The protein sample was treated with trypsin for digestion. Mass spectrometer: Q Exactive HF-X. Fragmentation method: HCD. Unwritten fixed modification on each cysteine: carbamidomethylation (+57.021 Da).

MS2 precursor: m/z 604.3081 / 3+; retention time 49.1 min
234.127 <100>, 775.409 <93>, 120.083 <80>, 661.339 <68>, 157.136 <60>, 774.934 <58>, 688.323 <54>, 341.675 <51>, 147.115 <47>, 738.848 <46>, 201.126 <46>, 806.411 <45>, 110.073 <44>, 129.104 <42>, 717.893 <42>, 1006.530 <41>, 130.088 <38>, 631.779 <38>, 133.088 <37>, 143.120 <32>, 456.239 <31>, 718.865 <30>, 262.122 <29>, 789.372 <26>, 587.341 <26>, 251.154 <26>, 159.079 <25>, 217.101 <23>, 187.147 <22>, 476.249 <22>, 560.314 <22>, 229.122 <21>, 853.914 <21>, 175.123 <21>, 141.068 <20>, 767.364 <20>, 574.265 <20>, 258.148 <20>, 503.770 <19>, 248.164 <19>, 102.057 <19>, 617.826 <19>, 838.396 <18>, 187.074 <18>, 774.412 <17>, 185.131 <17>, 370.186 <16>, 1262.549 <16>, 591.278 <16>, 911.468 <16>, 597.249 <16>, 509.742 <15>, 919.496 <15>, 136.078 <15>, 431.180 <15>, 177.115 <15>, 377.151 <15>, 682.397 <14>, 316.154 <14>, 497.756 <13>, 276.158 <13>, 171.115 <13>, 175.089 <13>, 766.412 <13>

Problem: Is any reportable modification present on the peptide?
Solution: Modifications to report: none.

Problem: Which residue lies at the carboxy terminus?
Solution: Arginine [R].

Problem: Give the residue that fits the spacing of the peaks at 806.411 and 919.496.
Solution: Delta = 113.085; match: leucine or isoleucine (L/I) (residue mass 113.084).

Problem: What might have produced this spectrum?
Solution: NFDLSDISISKDEATR (confident, 99%)

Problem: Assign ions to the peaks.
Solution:
- 102.057: immonium E
- 120.083: immonium F
- 175.123: y1
- 234.127: a2
- 262.122: b2
- 316.154: internal DLS
- 377.151: b3
- 431.180: internal DLSD
- 476.249: y4
- 503.770: y9++
- 560.314: y10++
- 591.278: y5
- 617.826: y11++
- 661.339: y12++
- 806.411: y7
- 919.496: y8
- 1006.530: y9

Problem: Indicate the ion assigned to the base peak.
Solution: Ion a2 is the peak at m/z 234.127: the first 2 residues (NF), charge 1+, minus CO.